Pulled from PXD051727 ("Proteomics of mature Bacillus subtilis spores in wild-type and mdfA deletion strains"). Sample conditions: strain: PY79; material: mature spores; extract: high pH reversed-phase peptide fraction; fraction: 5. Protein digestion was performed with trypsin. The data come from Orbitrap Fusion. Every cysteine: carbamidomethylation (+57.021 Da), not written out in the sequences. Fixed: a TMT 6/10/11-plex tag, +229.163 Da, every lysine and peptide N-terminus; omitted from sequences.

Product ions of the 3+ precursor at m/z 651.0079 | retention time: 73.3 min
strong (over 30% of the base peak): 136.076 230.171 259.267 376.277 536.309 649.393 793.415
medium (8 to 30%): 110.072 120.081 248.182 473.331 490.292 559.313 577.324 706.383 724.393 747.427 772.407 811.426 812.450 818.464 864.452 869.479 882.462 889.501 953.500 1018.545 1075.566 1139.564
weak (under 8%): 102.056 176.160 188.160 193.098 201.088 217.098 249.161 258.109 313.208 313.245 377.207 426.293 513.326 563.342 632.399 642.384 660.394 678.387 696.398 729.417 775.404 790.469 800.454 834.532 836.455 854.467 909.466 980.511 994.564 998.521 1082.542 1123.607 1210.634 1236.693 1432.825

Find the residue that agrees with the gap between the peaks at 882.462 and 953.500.
It works out to 71.038, which fits alanine (A) (residue mass 71.037).

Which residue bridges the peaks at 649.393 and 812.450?
With a residue mass of 163.063, tyrosine (Y) matches the gap of 163.057.

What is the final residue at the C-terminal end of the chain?
Lysine [K].

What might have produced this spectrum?
* M[Oxidation]ISFSAAEGYICK, 99%

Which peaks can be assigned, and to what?
y(2)	536.309
y(3)	649.393
b(5)-H2O	793.415
y(1)	376.277
imm Y	136.076
tag ion	230.171
b(6)	882.462
b(3)	577.324
b(5)	811.426
b(9)-CH4SO	1075.566
b(6)-H2O	864.452
y(5)	869.479
b(6)-CH4SO	818.464
b(7)	953.500
b(9)	1139.564
b(5)-CH4SO	747.427
b(4)	724.393
b(7)-CH4SO	889.501
b(3)-H2O	559.313
b(8)-CH4SO	1018.545
y(4)	812.450
b(2)	490.292
imm F	120.081
b(4)-H2O	706.383
b(3)-CH4SO	513.326
b(4)-CH4SO	660.394
b(1)	377.207
internal AE	201.088
y(6)	998.521
b(8)	1082.542
imm E	102.056
b(2)-CH4SO	426.293
internal AEG	258.109
a(6)	854.467
a(4)	696.398
y(6)-H2O	980.511

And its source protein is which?
Putative rRNA methyltransferase YqxC (yqxC, P19672), residues 212 to 224.

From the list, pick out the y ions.
y1, y2, y3, y4, y5 and y6.

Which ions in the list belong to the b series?
b1, b2, b3, b4, b5, b6, b7, b8 and b9.